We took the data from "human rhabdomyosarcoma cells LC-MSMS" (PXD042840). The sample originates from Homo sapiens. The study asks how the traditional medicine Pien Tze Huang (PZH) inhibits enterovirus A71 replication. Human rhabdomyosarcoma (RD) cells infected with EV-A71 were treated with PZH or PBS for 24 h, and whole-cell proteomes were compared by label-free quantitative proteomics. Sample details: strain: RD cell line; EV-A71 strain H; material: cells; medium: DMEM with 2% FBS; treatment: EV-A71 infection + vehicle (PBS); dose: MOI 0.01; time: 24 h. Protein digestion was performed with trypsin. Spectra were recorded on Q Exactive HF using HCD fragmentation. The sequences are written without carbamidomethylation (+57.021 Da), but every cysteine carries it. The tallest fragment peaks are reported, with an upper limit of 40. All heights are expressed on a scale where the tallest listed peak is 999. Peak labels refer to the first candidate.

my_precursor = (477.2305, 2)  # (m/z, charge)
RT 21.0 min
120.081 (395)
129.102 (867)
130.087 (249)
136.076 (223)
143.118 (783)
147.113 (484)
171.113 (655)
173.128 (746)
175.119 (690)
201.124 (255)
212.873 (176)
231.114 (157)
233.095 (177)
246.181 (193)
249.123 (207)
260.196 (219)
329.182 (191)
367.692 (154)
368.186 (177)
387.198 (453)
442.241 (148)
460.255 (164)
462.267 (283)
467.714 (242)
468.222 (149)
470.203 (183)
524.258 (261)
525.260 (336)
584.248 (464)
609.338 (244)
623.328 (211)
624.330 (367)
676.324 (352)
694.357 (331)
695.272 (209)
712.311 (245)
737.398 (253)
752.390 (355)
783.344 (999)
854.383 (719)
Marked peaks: y1 +K (147.113), y3 +CY (470.203), y4 +N (584.248), y5 +Q (712.311), y6 +A (783.344), y7 +A (854.383), b2 +VA (171.113), y1-H2O (129.102), y1-NH3 (130.087), a2 (143.118), p-H2O^2 (468.222), Y immonium (136.076)
Peptide matches:
* VAAQNCYK (99%)
PTMs: only the fixed ones
Molecular formula: C40H64N12O13S
Bond coverage: 6 of 7
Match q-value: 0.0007
Protein match: Triosephosphate isomerase (TPI1, P60174)
Location: 62-69
Observed mass: 952.446 Da
Specificity: one end was not made by the enzyme
Residues the ladder does not order: C6-Y7